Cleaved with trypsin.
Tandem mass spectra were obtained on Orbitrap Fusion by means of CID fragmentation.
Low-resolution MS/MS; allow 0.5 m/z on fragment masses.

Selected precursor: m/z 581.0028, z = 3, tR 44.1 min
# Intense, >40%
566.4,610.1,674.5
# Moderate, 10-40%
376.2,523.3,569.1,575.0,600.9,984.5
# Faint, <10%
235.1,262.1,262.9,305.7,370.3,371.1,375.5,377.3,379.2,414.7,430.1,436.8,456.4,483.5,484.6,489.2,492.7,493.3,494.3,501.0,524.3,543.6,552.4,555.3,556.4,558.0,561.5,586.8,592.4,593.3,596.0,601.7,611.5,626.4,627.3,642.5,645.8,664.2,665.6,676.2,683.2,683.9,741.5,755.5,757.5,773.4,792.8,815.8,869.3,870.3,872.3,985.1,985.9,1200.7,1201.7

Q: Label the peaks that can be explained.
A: y1 = 376.2, y1 iso1 = 377.3, y4^2+ = 379.2, b2 = 456.4, y2 = 523.3, y2 iso1 = 524.3, b3 = 555.3, b3 iso1 = 556.4, b8^2+ = 566.4, precursor-18^3+ = 575.0, y3-18 = 592.4, b9-18^2+ = 600.9, b9^2+ = 610.1, b4 = 626.4, b4 iso1 = 627.3, b10-18^2+ = 674.5, b10^2+ = 683.2, b5 = 741.5, y4 = 757.5, b6 = 869.3, b6 iso1 = 870.3, b7 = 984.5

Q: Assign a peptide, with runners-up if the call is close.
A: [+229.1629]-LLVADQDFSFK[+229.1629]
Conf.: confident

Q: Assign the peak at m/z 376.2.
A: The signal at m/z 376.2 corresponds to y1, namely the last residue (K), charge 1+.

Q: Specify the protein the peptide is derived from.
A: Oxidoreductase NAD-binding domain-containing protein 1 (OXNAD1, Q96HP4), residues 83 to 93.

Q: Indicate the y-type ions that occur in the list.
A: y1, y2 and y4.